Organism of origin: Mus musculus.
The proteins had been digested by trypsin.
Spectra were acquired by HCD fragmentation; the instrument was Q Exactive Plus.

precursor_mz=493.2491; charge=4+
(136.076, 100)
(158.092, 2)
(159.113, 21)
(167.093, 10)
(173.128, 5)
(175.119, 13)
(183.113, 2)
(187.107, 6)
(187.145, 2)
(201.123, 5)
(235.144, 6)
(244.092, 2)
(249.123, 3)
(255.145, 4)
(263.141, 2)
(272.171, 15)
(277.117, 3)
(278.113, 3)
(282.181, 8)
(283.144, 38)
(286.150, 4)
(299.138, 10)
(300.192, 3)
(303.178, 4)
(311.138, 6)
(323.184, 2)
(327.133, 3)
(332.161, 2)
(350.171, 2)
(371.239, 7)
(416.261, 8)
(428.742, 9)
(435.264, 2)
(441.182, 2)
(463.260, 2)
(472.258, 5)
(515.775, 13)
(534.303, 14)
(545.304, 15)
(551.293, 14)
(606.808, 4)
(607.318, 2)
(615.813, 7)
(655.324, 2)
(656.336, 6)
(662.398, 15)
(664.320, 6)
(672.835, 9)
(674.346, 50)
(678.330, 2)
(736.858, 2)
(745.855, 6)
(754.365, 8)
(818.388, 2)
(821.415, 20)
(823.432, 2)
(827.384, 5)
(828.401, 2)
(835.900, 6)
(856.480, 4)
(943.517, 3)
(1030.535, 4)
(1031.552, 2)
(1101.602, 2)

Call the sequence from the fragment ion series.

Neutral mass 1968.967 Da (precursor m/z 493.2491, 4+).

Reading from the C-terminal end, the y series starts at water plus a proton (19.018):
y1 175.119: +156.101 = R
y2 272.171: +97.052 = P
y3 371.239: +99.068 = V
y4 534.303: +163.064 = Y
y5 662.398: +128.095 = K
y6 856.480: +194.082 = H(+57.02)
y7 943.517: +87.037 = S
y8 1030.535: +87.018 = S
The last y ion falls 939.44 short of MH+, which corresponds to residues left unassigned

b ladder, starting at 1.007 for a proton, read from the N-terminus:
b2 201.123: +200.116 = a gap (could be L/I + S, or T + V, in either order)
b3 300.192: +99.069 = V
b4 463.260: +163.068 = Y

Between the cleavages of b 463.260 and y 1030.535, by the precursor mass: 477.19 = residues left unassigned

From these steps alone: [200.116]VY[477.19]SSH[+57.0215]KYVPR.

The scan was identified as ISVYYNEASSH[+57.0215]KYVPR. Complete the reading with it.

- IS: calculated 200.116, observed 200.116
- YNEA: calculated 477.186, observed 477.19
The peptide's calculated mass is 1968.969 Da.

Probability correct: 90%
Fragment matches:
136.076  Imm-Y
159.113  internal SV-CO
662.398  y5
272.171  y2
551.293  y9^2
534.303  y4
515.775  y8^2
175.119  y1
299.138  internal YY-CO
428.742  y6^2
672.835  y11^2
754.365  y12^2
282.181  b3-H2O
615.813  y10^2
371.239  y3
235.144  internal VY-CO
835.900  y13^2
664.320  y11-NH3^2
745.855  y12-NH3^2
187.107  internal SV
173.128  a2
827.384  y13-NH3^2
472.258  y7^2
201.123  b2
1030.535  y8
255.145  y2-NH3
606.808  y10-H2O^2
856.480  y6
278.113  internal YN
943.517  y7
300.192  b3
327.133  internal YY
244.092  internal NE
350.171  internal SVY
323.184  internal H[+57.0215]K
263.141  internal VY
463.260  b4
158.092  y1-NH3
332.161  internal SVY-H2O
183.113  b2-H2O